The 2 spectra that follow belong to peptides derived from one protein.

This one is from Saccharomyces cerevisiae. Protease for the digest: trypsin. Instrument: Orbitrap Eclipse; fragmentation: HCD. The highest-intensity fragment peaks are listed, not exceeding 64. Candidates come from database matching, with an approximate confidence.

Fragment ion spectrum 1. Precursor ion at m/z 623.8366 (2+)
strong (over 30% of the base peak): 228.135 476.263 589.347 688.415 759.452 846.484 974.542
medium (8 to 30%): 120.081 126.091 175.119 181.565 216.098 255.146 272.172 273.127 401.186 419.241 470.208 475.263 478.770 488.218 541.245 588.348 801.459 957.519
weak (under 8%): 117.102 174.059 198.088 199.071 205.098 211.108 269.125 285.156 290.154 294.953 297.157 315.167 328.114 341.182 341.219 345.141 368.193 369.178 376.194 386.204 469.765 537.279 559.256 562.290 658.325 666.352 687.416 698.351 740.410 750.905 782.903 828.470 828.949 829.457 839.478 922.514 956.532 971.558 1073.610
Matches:
1) [Acetyl]-MVQSAVLGFPR (0.99)
Identified fragments: 120.081 = F immonium; 174.059 = b1; 175.119 = y1; 198.088 = int(QS-H2O); 205.098 = int(GF); 216.098 = int(QS); 228.135 = int(VQ); 255.146 = y2-NH3; 272.172 = y2; 273.127 = b2; 297.157 = int(VQS-H2O); 315.167 = int(VQS); 341.219 = int(AVLG); 386.204 = int(VQSA); 401.186 = b3; 419.241 = y3; 470.208 = b4-H2O; 476.263 = y4; 478.770 = y9-H2O^2; 488.218 = b4; 541.245 = b5-H2O; 559.256 = b5; 589.347 = y5; 658.325 = b6; 688.415 = y6; 759.452 = y7; 828.470 = y8-H2O; 829.457 = y8-NH3; 846.484 = y8; 956.532 = y9-H2O; 957.519 = y9-NH3; 974.542 = y9; 1073.610 = y10

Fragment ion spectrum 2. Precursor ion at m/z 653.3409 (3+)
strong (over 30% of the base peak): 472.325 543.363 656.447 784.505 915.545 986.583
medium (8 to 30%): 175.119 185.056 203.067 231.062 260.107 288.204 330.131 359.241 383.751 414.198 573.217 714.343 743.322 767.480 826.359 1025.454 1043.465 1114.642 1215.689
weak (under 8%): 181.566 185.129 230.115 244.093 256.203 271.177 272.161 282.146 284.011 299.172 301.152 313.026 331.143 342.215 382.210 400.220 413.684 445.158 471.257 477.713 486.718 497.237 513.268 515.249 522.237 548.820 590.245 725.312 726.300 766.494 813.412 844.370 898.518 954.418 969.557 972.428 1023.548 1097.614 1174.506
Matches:
1) DDVDQK[Acetyl]TQAMQLALALR (0.99)
Identified fragments: 175.119 = y1; 185.129 = int(LA); 203.067 = a2; 230.115 = int(TQ); 231.062 = b2; 244.093 = int(DQ); 260.107 = int(MQ); 271.177 = y2-NH3; 272.161 = int(K[Acetyl]T); 288.204 = y2; 299.172 = int(QK[Acetyl]); 301.152 = int(TQA); 330.131 = b3; 331.143 = int(QAM); 342.215 = y3-NH3; 359.241 = y3; 382.210 = int(QK[Acetyl]T-H2O); 400.220 = int(QK[Acetyl]T); 413.684 = b7-H2O^2; 414.198 = int(DQK[Acetyl]); 445.158 = b4; 471.257 = int(K[Acetyl]TQA); 472.325 = y4; 477.713 = b8-H2O^2; 486.718 = b8^2; 513.268 = int(VDQK[Acetyl]); 515.249 = int(DQK[Acetyl]T); 522.237 = b9^2; 543.363 = y5; 573.217 = b5; 656.447 = y6; 725.312 = b6-H2O; 726.300 = b6-NH3; 743.322 = b6; 767.480 = y7-NH3; 784.505 = y7; 826.359 = b7-H2O; 844.370 = b7; 898.518 = y8-NH3; 915.545 = y8; 954.418 = b8-H2O; 969.557 = y9-NH3; 972.428 = b8; 986.583 = y9; 1025.454 = b9-H2O; 1043.465 = b9; 1097.614 = y10-NH3; 1114.642 = y10; 1174.506 = b10; 1215.689 = y11

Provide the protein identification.
5-methyltetrahydropteroyltriglutamate--homocysteine methyltransferase (MET6, P05694).

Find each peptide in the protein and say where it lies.
MVQSAVLGFPR (1-11), DDVDQKTQAMQLALALR (579-595).

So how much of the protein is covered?
4% coverage, from 28 of 767 residues.